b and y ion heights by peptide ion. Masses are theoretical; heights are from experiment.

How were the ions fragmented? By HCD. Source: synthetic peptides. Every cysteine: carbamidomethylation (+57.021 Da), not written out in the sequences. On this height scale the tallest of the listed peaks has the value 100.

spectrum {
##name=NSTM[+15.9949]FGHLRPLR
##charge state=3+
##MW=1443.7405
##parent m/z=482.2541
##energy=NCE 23
MZ, Relative intensity, annotation
202.082, 21, b_2+
424.764, 10, y_7++
498.299, 31, y_8++
571.816, 46, y_9++
622.340, 100, y_10++
665.856, 26, y_11++
}

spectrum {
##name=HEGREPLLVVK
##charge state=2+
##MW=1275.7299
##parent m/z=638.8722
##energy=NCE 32
MZ, Relative intensity, annotation
147.113, 31, y_1+
246.181, 39, y_2+
267.109, 12, b_2+
345.250, 11, y_3+
410.209, 15, b_7++
458.334, 5, y_4+
466.751, 70, b_8++
480.231, 3, b_4+
505.821, 4, y_9++
516.285, 100, b_9++
565.819, 24, b_10++
570.343, 3, y_10++
609.274, 5, b_5+
668.471, 3, y_6+
819.411, 10, b_7+
932.495, 36, b_8+
1010.636, 9, y_9+
1031.563, 47, b_9+
1130.632, 16, b_10+
1139.678, 7, y_10+
}

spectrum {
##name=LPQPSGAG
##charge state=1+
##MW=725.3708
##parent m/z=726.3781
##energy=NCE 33
MZ, Relative intensity, annotation
147.076, 2, y_2+
204.098, 2, y_3+
211.144, 10, b_2+
291.130, 6, y_4+
339.203, 18, b_3+
388.183, 100, y_5+
436.255, 3, b_4+
516.241, 5, y_6+
523.287, 4, b_5+
580.309, 2, b_6+
613.294, 17, y_7+
651.346, 5, b_7+
}

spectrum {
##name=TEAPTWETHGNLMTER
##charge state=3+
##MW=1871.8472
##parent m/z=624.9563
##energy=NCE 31
MZ, Relative intensity, annotation
175.119, 9, y_1+
231.098, 100, b_2+
302.135, 17, b_3+
304.162, 2, y_2+
405.209, 7, y_3+
479.232, 10, y_8++
529.756, 12, y_9++
536.250, 8, y_4+
594.277, 9, y_10++
649.334, 5, y_5+
669.310, 2, b_12++
686.314, 1, b_6+
687.317, 39, y_11++
737.841, 36, y_12++
763.377, 6, y_6+
786.367, 75, y_13++
820.398, 37, y_7+
821.886, 52, y_14++
886.407, 2, y_15++
957.457, 21, y_8+
1058.505, 21, y_9+
1187.547, 13, y_10+
1373.627, 5, y_11+
1474.674, 4, y_12+
}

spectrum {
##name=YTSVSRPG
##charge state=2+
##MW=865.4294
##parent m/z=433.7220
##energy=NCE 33
MZ, Relative intensity, annotation
265.118, 8, b_2+
329.193, 15, y_3+
416.225, 37, y_4+
515.294, 18, y_5+
602.326, 100, y_6+
703.373, 31, y_7+
}

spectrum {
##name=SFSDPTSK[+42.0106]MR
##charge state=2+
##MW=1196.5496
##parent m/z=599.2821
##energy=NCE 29
MZ, Relative intensity, annotation
175.119, 4, y_1+
235.108, 42, b_2+
306.159, 3, y_2+
322.140, 7, b_3+
381.202, 40, y_6++
437.167, 7, b_4+
438.716, 2, y_7++
476.265, 3, y_3+
555.766, 1, y_9++
563.297, 9, y_4+
664.345, 9, y_5+
761.397, 100, y_6+
876.424, 18, y_7+
963.456, 57, y_8+
}

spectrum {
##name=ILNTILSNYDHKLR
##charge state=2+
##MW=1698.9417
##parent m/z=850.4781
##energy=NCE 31
MZ, Relative intensity, annotation
175.119, 12, y_1+
227.175, 23, b_2+
288.203, 11, y_2+
341.218, 16, b_3+
416.298, 9, y_3+
442.266, 40, b_4+
516.765, 2, y_8++
553.357, 49, y_4+
555.350, 14, b_5+
573.307, 6, y_9++
629.849, 6, y_10++
668.384, 9, y_5+
680.373, 7, y_11++
737.394, 27, y_12++
793.936, 10, y_13++
831.447, 12, y_6+
945.490, 19, y_7+
1032.522, 71, y_8+
1145.606, 100, y_9+
1147.599, 14, b_10+
1258.690, 23, y_10+
1284.658, 1, b_11+
1359.738, 12, y_11+
1412.753, 2, b_12+
1473.781, 14, y_12+
1525.837, 1, b_13+
}

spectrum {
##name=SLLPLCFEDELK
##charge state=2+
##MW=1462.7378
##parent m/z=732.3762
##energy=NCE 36
MZ, Relative intensity, annotation
147.113, 17, y_1+
201.123, 100, b_2+
260.197, 17, y_2+
314.207, 9, b_3+
389.239, 8, y_3+
504.266, 15, y_4+
575.776, 24, y_9++
632.318, 3, y_10++
633.309, 12, y_5+
780.377, 29, y_6+
940.408, 65, y_7+
1053.492, 36, y_8+
1150.545, 67, y_9+
}

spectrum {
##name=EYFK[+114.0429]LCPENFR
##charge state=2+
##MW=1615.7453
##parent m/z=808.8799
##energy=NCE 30
MZ, Relative intensity, annotation
175.119, 5, y_1+
293.113, 14, b_2+
322.187, 6, y_2+
436.230, 9, y_3+
440.182, 3, b_3+
565.273, 4, y_4+
589.293, 15, y_8++
662.326, 83, y_5+
662.827, 25, y_9++
682.320, 4, b_4+
744.359, 3, y_10++
795.404, 5, b_5+
822.356, 100, y_6+
935.440, 91, y_7+
955.434, 4, b_6+
1177.578, 22, y_8+
1324.647, 8, y_9+
}